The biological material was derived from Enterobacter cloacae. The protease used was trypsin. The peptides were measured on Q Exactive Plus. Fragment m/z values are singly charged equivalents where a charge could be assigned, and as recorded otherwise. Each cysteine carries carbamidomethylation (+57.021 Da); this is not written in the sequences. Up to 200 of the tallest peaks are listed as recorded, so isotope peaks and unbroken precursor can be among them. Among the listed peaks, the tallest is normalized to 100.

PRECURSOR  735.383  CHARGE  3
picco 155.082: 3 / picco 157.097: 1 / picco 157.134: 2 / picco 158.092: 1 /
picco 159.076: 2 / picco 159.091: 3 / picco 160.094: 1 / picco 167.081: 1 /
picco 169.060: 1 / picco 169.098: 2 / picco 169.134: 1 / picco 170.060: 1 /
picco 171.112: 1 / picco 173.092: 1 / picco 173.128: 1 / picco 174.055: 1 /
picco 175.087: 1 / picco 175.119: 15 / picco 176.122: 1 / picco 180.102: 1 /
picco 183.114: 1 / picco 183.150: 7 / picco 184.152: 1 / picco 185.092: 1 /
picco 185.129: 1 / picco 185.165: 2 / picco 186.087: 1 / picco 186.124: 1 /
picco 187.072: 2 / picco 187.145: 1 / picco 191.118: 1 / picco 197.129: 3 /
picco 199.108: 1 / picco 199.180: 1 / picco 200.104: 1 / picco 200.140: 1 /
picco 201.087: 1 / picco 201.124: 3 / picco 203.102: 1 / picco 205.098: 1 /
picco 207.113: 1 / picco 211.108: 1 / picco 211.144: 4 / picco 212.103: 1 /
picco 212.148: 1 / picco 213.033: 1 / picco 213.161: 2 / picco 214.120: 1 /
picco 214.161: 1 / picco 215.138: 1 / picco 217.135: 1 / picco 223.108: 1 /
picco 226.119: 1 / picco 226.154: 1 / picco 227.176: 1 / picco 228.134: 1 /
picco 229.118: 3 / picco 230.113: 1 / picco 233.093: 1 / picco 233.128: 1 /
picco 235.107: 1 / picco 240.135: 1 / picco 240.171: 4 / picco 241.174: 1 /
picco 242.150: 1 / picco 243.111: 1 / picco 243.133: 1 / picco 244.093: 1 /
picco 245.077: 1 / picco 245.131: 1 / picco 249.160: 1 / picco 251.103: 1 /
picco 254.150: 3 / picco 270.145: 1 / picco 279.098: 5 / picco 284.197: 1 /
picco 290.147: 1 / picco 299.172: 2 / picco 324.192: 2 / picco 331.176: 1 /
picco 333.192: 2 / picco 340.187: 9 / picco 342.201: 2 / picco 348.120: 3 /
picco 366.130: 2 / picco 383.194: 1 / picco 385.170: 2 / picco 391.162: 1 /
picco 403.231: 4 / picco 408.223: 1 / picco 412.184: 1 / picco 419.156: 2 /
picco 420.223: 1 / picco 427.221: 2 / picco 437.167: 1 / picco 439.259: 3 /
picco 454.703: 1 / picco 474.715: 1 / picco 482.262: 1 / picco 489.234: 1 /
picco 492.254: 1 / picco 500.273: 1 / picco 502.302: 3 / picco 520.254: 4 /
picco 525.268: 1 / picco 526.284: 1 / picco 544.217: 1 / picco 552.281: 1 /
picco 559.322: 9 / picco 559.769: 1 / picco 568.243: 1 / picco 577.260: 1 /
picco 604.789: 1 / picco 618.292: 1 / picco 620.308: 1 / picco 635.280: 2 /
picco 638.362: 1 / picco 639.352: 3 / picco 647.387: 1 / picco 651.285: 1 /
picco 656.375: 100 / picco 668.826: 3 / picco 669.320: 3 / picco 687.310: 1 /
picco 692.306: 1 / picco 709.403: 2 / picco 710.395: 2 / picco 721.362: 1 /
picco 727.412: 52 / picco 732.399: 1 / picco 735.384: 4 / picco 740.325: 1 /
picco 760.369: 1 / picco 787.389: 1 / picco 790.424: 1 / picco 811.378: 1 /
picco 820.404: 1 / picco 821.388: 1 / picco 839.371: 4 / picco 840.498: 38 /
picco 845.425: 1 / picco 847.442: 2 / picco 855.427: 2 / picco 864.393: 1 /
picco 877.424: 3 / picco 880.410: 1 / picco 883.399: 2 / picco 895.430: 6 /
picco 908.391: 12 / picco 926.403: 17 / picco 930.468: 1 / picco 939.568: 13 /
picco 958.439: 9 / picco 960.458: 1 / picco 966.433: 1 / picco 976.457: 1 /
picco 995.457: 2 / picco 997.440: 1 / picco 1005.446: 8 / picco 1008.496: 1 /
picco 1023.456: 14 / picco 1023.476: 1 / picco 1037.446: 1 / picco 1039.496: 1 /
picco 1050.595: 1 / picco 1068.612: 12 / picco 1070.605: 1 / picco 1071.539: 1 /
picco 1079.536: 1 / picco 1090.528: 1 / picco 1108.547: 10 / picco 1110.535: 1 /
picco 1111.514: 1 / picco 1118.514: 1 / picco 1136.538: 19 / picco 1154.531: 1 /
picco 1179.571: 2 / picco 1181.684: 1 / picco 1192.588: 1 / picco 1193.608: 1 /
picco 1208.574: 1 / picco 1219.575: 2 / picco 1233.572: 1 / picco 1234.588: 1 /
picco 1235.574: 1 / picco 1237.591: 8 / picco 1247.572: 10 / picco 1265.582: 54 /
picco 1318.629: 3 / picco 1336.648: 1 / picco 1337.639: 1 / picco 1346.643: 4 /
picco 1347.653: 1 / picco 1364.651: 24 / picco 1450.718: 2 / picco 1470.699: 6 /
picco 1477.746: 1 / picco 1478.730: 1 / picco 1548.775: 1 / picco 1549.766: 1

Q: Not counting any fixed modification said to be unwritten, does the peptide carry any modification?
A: Modifications to report: none.

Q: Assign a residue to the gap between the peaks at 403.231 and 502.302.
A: The distance between the peaks is 99.071, which fits the residue mass of valine (V), 99.068.

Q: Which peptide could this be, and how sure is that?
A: GPVEHDGFSPIEVIAPGVIDR
P(correct): 99%

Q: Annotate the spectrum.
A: y1 at 175.119 | y2 at 290.147 | y3 at 403.231 | y4 at 502.302 | y5 at 559.322 | y6 at 656.375 | y7 at 727.412 | y8 at 840.498 | y9 at 939.568 | y10 at 1068.612 | y11 at 1181.684 | b2 at 155.082 | b3 at 254.150 | b4 at 383.194 | b5 at 520.254 | b6 at 635.280 | b7 at 692.306 | b8 at 839.371 | b9 at 926.403 | b10 at 1023.456 | b11 at 1136.538 | b12 at 1265.582 | b13 at 1364.651 | b14 at 1477.746 | b15 at 1548.775 | y1-NH3 at 158.092 | y6-H2O at 638.362 | y6-NH3 at 639.352 | y7-H2O at 709.403 | y10-H2O at 1050.595 | b9-H2O at 908.391 | b9-H2O^2+ at 454.703 | b10-H2O at 1005.446 | b11-H2O^2+ at 559.769 | b12-H2O at 1247.572 | b13-H2O at 1346.643 | a3 at 226.154 | a5 at 492.254 | a8 at 811.378 | a10 at 995.457 | a11 at 1108.547 | a12 at 1237.591 | parent^3+ at 735.384 | internal GV at 157.097 | internal IA-CO at 157.134 | internal SP-H2O at 167.081 | internal AP at 169.098 | internal PV-CO at 169.134 | internal PI-CO at 183.150 | internal SP at 185.092 | internal IA at 185.129 | internal VI-CO at 185.165 | internal PV at 197.129 | internal VE-CO at 201.124 | internal GF at 205.098 | internal FS-CO at 207.113 | internal VE-H2O at 211.108 | internal PI at 211.144 | internal VI at 213.161 | internal IE-CO at 215.138 | internal APG at 226.119 | internal VE at 229.118 | internal FS at 235.107 | internal IE at 243.133 | internal VIA at 284.197 | internal IEV-H2O at 324.192 | internal PIE at 340.187 | internal IEV at 342.201 | internal SPIE at 427.221 | internal PIEV at 439.259 | internal PGVID at 482.262 | y1 iso1 at 176.122 | internal PI-CO iso1 at 184.152 | internal PI iso1 at 212.148 | b13-H2O iso1 at 1347.653 | b15 iso1 at 1549.766